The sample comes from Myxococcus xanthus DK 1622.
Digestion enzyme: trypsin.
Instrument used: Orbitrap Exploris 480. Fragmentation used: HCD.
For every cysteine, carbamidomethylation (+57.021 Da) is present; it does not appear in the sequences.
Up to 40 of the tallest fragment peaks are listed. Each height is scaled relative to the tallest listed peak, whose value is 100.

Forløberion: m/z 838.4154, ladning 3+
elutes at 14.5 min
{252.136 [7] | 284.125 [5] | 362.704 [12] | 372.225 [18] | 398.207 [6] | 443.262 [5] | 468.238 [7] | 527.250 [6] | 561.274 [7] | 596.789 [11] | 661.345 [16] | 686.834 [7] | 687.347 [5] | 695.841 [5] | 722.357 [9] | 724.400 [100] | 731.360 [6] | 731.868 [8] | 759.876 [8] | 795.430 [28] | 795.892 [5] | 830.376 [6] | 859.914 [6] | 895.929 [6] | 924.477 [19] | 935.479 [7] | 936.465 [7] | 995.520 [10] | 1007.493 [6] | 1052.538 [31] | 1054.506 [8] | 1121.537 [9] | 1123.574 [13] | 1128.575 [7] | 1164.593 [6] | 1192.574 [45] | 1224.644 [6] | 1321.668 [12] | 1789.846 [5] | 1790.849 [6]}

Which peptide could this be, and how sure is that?
- ADAPDAARPAANAPTAGAEAPPSAPQK, 99%

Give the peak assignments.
[(724.400, "y7+"), (1192.574, "b13+"), (1052.538, "y11+"), (795.430, "y8+"), (924.477, "y9+"), (372.225, "y3+"), (661.345, "y14++"), (1123.574, "y12+"), (362.704, "y7++"), (1321.668, "y14+"), (596.789, "b13++"), (995.520, "y10+"), (722.357, "b16-H2O++"), (1121.537, "b12+"), (759.876, "b17++"), (936.465, "b10+"), (561.274, "b12++"), (1128.575, "y24++"), (686.834, "b15-H2O++"), (859.914, "b19++"), (1790.849, "b20+ isotope"), (1007.493, "b11+"), (731.360, "b16++"), (527.250, "int PTAGAE"), (398.207, "int PTAGA"), (695.841, "b15++"), (284.125, "int DAP"), (1789.846, "b20+"), (443.262, "y4+")]

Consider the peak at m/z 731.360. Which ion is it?
The ion at m/z 731.360 is b16++, corresponding to the first 16 residues (ADAPDAARPAANAPTA), charge 2+.

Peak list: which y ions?
y3, y4, y7, y8, y9, y10, y11, y12, y14 and y24.

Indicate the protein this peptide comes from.
Tetratricopeptide repeat protein (MXAN_1328, Q1DCN8), residues 58 to 84.

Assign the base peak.
m/z 724.400 is identified as y7+, representing the last 7 residues (PPSAPQK), charge 1+.